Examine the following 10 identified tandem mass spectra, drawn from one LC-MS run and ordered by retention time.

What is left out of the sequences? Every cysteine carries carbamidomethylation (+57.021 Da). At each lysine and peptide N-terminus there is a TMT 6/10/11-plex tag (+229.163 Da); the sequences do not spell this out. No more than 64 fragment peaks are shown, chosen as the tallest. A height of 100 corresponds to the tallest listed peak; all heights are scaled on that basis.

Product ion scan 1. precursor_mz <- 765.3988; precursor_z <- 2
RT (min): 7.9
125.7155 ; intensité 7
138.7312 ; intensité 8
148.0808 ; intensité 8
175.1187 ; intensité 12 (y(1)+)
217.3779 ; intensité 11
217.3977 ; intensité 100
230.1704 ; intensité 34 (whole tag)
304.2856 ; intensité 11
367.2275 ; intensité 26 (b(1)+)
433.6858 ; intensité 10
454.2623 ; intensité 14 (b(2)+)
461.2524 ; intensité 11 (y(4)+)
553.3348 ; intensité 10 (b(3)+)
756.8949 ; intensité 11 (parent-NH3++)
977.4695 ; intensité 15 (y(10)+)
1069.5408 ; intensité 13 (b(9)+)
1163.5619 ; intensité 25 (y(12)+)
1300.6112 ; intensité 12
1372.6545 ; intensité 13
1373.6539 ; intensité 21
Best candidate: HSVTAGSAEAQSR
Reliability: probable
Calculated mass: 1528.7797 Da | Measured neutral mass: 1528.783 Da

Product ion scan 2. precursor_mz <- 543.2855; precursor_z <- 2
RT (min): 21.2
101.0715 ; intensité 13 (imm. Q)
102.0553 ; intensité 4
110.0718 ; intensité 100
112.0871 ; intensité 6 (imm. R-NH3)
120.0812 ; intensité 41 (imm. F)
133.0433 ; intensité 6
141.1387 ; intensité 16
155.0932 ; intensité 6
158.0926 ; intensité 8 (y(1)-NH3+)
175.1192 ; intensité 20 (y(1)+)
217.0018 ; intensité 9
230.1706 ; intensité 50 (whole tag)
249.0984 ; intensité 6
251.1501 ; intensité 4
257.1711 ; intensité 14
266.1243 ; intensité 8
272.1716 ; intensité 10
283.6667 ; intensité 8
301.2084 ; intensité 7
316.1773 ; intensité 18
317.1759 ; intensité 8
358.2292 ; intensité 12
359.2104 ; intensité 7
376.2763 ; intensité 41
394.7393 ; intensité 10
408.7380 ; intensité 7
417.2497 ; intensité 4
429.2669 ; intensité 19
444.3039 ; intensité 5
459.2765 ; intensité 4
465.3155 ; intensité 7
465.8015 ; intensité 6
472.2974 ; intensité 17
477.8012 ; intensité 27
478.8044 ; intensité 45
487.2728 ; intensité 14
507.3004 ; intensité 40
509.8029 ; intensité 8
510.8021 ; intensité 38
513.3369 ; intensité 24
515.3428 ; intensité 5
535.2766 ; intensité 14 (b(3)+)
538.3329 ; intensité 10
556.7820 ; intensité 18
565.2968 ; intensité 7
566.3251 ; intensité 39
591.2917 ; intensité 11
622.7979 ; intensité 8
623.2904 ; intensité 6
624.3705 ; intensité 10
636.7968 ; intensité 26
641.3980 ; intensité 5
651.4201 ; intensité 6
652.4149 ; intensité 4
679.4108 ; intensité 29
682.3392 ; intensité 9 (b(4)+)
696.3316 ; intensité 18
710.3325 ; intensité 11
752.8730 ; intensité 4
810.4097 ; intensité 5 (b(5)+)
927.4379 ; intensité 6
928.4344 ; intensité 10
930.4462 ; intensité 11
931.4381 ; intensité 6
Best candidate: SSMFQTR
Reliability: probable
Calculated mass: 1084.5538 Da | Measured neutral mass: 1084.556 Da

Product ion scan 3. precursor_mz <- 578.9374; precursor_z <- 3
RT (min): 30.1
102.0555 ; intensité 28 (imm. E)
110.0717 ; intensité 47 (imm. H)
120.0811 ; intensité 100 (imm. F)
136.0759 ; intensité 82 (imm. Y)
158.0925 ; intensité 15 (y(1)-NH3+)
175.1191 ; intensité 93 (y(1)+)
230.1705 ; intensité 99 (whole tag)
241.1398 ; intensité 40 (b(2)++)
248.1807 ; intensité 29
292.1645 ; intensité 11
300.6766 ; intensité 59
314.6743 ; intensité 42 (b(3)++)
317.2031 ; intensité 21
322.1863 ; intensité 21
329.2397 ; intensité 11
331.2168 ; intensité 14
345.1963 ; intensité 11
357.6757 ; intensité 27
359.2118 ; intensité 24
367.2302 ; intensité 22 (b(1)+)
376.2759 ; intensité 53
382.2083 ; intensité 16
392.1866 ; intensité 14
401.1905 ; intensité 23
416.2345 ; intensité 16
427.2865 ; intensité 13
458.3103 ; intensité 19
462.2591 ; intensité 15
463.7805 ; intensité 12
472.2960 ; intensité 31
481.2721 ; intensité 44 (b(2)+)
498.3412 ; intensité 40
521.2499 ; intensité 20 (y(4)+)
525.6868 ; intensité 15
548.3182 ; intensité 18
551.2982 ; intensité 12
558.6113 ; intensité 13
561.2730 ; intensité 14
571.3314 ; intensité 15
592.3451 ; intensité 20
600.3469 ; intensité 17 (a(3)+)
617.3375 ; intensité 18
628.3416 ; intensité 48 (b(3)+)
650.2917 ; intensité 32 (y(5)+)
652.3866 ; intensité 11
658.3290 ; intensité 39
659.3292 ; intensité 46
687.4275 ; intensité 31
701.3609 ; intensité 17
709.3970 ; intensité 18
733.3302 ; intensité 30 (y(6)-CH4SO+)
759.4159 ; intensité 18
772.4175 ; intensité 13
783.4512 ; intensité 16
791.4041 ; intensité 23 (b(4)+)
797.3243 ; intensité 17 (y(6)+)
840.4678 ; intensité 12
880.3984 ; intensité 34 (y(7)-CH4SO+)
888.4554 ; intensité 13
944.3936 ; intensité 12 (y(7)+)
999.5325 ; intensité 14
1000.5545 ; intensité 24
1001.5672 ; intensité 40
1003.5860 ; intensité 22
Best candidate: HNFYFM[+15.9949]EMNTR
Reliability: confident
Calculated mass: 1733.7857 Da | Measured neutral mass: 1733.790 Da

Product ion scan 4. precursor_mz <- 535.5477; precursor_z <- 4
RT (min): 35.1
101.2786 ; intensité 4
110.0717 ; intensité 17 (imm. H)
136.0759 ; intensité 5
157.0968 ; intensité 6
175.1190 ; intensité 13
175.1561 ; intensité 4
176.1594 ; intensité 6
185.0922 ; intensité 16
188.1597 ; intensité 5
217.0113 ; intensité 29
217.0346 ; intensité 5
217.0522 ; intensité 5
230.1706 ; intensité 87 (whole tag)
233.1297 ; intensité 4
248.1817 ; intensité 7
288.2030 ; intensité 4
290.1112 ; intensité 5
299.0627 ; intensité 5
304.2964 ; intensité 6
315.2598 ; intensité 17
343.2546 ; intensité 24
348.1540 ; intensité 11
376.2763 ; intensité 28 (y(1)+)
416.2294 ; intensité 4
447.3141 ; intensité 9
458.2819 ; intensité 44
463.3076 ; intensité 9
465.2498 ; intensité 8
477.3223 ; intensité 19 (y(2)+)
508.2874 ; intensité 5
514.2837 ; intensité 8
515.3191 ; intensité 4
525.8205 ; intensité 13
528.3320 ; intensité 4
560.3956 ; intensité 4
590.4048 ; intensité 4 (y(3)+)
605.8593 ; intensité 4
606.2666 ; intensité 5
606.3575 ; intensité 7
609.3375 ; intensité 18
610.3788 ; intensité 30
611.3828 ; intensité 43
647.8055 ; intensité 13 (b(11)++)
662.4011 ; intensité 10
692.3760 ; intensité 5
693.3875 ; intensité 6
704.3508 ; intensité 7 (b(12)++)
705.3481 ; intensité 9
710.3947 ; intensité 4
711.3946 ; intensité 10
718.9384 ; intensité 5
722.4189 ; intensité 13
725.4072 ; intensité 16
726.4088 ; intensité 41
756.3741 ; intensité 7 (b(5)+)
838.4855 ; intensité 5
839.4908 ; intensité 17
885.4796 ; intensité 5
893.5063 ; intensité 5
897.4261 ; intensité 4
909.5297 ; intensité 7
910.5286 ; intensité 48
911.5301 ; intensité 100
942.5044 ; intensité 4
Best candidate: SNMGHPEPASGLAALTK
Reliability: probable
Calculated mass: 2138.1560 Da | Measured neutral mass: 2138.162 Da

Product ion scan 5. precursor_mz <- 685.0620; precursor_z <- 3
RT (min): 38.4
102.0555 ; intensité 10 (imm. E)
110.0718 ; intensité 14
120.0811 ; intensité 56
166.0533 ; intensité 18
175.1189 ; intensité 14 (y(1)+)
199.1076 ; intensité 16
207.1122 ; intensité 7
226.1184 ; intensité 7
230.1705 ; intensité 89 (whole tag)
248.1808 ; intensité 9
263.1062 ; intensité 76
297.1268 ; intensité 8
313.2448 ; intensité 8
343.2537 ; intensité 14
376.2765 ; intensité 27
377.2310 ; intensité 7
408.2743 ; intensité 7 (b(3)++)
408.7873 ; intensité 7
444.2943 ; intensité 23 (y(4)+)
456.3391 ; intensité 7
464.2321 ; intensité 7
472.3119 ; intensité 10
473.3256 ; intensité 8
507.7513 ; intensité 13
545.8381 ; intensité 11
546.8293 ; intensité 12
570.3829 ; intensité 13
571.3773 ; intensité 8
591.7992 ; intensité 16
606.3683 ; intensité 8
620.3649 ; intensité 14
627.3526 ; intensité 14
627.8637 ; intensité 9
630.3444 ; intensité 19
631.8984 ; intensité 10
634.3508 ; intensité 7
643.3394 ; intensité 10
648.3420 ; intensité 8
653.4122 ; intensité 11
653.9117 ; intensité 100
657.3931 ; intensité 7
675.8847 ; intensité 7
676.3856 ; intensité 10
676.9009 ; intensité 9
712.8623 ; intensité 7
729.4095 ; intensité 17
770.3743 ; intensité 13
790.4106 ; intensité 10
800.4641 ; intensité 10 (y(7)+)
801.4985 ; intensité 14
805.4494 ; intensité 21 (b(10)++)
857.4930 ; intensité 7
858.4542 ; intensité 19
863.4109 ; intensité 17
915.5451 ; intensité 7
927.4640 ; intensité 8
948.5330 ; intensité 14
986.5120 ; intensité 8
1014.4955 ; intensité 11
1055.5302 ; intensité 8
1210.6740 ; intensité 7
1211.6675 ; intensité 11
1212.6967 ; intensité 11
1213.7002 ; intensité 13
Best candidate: EVKPPEDLQDLGVR
Reliability: probable
Calculated mass: 2052.1621 Da | Measured neutral mass: 2052.164 Da

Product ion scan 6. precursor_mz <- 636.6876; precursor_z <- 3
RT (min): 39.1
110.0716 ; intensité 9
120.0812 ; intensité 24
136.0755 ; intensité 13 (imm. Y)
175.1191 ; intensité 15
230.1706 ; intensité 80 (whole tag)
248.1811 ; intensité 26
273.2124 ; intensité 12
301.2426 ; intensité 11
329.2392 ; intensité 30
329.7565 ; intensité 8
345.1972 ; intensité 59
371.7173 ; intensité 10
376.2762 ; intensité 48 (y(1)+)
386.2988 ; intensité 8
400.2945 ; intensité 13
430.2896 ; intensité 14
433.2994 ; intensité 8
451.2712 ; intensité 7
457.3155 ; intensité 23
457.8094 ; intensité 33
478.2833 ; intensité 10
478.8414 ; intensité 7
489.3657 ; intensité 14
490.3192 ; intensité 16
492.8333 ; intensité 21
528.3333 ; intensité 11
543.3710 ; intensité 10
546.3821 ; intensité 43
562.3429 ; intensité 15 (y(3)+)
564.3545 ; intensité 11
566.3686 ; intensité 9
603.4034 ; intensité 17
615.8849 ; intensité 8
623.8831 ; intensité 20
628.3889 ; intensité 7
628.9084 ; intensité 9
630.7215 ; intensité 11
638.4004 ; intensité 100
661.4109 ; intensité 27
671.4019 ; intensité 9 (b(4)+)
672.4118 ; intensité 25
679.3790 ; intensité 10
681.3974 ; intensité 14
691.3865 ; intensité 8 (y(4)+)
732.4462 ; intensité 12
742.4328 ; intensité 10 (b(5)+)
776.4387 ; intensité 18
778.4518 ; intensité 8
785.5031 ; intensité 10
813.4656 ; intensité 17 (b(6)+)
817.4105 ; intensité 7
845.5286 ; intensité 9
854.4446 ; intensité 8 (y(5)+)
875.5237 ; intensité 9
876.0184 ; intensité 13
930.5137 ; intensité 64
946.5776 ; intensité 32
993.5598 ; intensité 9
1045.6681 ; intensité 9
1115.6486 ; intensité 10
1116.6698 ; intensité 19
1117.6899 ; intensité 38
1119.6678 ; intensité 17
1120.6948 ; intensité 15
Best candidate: EAQLAALQYEGEK
Reliability: probable
Calculated mass: 1907.0406 Da | Measured neutral mass: 1907.041 Da

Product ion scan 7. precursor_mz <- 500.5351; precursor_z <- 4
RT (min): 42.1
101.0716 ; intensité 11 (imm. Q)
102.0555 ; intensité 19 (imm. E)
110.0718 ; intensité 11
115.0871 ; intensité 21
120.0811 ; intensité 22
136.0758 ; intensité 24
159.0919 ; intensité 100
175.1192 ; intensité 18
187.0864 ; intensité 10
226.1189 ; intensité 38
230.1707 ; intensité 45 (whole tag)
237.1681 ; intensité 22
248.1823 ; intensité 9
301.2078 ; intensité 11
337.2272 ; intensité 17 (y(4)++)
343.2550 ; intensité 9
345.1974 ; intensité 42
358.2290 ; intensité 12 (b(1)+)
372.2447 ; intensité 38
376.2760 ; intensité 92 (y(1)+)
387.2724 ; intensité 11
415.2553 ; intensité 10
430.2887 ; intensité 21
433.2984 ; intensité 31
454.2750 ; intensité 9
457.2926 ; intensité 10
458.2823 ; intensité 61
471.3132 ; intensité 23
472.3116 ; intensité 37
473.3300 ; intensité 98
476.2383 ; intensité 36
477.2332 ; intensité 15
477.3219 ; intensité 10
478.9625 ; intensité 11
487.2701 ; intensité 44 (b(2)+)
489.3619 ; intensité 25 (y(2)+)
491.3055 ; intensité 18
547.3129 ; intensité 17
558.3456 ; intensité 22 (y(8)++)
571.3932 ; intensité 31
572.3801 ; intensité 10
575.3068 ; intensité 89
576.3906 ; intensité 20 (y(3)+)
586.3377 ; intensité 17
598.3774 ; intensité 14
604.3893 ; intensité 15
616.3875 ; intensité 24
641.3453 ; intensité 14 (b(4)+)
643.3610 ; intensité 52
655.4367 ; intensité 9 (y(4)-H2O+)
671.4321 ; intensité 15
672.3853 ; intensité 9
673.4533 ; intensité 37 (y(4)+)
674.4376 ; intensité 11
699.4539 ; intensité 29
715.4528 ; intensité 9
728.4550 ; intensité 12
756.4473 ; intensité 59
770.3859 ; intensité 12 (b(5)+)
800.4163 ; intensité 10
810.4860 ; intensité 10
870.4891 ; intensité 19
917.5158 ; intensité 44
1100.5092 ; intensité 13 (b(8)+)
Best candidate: QEPGENSEILPSLK
Reliability: confident
Calculated mass: 1998.1039 Da | Measured neutral mass: 1998.111 Da

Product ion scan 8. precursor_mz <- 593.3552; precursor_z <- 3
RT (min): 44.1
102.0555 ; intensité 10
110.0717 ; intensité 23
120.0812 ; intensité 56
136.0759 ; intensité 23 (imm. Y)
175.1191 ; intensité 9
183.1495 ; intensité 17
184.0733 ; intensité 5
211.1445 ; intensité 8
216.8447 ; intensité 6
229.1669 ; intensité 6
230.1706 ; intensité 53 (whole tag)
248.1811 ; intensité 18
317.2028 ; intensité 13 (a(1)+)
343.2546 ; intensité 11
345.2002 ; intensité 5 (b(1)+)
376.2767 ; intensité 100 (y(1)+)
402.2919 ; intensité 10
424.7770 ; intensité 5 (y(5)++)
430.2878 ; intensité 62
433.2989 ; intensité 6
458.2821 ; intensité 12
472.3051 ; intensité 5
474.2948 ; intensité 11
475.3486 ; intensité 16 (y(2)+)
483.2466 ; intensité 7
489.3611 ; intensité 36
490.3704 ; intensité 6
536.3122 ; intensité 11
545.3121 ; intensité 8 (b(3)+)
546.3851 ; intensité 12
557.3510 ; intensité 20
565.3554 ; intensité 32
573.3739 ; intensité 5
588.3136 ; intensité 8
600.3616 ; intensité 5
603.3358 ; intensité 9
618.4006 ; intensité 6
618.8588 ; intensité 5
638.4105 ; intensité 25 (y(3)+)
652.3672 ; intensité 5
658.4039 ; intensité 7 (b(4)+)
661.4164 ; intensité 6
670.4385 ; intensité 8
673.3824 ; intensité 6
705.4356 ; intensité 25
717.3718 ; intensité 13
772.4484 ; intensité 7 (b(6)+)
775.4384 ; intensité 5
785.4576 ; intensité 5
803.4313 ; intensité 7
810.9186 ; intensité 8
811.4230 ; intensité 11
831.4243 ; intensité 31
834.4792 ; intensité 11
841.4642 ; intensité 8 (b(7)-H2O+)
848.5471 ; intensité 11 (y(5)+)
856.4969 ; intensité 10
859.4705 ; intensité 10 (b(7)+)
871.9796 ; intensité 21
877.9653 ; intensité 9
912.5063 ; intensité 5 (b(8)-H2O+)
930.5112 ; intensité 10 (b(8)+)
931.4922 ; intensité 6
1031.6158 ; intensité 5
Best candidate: DVTIGGSAPIYVK
Reliability: confident
Calculated mass: 1777.0391 Da | Measured neutral mass: 1777.044 Da

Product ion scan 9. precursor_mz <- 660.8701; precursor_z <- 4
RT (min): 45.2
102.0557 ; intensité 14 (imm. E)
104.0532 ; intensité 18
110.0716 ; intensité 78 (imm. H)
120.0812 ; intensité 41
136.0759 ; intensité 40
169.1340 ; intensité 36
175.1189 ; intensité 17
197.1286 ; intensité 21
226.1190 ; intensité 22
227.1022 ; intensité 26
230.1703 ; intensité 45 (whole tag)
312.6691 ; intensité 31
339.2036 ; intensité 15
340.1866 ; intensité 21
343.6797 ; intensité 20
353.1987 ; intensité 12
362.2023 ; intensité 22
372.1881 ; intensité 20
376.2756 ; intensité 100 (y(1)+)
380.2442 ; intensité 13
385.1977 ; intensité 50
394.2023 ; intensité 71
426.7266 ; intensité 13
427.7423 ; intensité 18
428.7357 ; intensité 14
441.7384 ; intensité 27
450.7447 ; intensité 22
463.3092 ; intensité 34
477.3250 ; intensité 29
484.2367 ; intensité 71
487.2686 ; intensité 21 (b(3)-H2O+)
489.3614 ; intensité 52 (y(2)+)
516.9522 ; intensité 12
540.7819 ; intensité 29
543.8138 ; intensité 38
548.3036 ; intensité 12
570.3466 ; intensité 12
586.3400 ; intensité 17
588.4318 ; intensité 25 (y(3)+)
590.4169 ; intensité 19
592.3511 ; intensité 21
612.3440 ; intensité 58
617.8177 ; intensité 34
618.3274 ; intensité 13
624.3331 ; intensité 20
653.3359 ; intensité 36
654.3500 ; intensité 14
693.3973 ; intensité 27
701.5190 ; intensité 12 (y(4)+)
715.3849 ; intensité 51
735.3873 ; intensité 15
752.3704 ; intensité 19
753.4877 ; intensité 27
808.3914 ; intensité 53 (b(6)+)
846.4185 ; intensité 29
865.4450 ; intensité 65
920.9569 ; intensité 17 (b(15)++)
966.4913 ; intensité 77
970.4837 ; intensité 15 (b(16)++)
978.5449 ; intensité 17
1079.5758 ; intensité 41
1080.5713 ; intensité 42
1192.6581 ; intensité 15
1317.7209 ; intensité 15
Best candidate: STSTSDPVIEDDHVQVLVLK
Reliability: probable
Calculated mass: 2639.4424 Da | Measured neutral mass: 2639.451 Da

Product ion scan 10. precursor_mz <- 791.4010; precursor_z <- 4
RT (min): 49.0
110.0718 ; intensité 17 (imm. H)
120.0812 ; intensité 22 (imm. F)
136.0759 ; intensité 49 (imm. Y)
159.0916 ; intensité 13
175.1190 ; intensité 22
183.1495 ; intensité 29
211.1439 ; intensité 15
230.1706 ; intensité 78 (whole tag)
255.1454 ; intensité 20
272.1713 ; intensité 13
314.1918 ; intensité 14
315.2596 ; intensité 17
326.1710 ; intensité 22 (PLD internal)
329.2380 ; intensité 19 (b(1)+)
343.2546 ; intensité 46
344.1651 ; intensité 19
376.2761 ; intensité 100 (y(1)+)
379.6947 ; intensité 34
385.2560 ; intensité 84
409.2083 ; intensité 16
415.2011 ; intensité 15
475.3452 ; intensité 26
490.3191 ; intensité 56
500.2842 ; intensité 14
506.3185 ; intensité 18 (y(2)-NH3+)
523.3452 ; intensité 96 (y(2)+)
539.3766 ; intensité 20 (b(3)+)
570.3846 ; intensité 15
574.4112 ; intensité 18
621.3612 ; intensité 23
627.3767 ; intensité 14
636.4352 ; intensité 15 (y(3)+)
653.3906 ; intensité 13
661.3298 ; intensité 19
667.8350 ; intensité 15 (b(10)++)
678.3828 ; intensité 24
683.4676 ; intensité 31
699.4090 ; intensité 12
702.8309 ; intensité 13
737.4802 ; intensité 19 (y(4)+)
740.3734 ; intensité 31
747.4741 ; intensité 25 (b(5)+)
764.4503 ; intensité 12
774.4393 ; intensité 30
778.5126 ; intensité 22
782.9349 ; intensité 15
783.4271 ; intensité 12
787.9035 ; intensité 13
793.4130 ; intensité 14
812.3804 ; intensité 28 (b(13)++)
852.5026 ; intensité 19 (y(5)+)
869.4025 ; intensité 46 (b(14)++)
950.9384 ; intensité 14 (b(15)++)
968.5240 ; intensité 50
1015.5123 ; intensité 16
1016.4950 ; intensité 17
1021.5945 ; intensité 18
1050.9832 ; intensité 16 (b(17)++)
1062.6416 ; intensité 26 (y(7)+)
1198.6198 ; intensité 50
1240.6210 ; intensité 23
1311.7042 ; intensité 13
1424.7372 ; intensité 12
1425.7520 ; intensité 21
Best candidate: VPLAHPEDMDSSDNYAEPLDTIFK
Reliability: confident
Calculated mass: 3161.5633 Da | Measured neutral mass: 3161.575 Da
Likely also present: LYFLSTEDLPR (2+), giving y(1)+ 175.1190, y(2)+ 272.1713, y(3)+ 385.2560, y(4)+ 500.2842, b(3)+ 653.3906, b(8)+ 1198.6198, y(10)+ 1240.6210, b(9)+ 1311.7042

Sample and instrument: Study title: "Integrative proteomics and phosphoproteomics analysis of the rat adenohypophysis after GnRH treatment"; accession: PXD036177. Biological source: Rattus norvegicus. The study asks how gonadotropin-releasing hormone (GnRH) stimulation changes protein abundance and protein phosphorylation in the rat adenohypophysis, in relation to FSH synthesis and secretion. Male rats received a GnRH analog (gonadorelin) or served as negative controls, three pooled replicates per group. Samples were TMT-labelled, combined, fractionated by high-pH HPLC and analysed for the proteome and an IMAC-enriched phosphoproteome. Recorded for this sample: material: adenohypophysis; multiplexed conditions: negative control and GnRH (gonadorelin) treated. Cleavage enzyme: trypsin. Acquired on Q Exactive HF with HCD.